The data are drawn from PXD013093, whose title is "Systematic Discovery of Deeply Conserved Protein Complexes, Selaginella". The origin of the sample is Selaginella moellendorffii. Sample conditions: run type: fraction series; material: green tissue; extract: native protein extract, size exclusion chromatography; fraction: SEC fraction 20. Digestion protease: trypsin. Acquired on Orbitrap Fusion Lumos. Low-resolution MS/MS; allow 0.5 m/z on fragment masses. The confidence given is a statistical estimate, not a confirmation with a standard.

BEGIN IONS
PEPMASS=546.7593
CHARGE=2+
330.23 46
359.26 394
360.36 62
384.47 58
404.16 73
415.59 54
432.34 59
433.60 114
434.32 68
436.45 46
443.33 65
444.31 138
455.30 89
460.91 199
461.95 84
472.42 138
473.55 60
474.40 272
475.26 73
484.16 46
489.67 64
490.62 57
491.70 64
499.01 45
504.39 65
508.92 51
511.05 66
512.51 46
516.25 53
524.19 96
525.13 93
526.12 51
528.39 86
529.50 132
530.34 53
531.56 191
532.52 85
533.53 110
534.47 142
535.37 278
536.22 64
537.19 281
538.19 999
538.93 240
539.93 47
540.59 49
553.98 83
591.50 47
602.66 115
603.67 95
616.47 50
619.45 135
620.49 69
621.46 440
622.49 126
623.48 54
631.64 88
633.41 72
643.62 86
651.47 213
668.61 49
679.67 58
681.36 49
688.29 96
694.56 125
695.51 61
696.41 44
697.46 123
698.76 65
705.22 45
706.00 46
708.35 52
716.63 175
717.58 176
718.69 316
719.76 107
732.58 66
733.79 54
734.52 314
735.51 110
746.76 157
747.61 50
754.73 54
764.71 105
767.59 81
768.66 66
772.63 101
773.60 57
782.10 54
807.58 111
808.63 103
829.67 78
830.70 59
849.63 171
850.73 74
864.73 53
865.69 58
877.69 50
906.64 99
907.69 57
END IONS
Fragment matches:
mz,ion
474.40,y4
621.46,y5 +F
734.52,y6 +L
849.63,y7 +D
906.64,y8 +G
472.42,b4
619.45,b5 +F
359.26,b3 or y3
538.19,prec-H2O²⁺
473.55,b4 M+1
475.26,y4 M+1
620.49,b5 M+1
622.49,y5 M+1
735.51,y6 M+1
850.73,y7 M+1
907.69,y8 M+1
Potential peptides:
* WGDLFDPSR [99%]
Theoretical neutral mass: 1091.5036 Da
Precursor error: +0.4 ppm
Share of listed intensity explained: 32%
Measured neutral mass: 1091.504 Da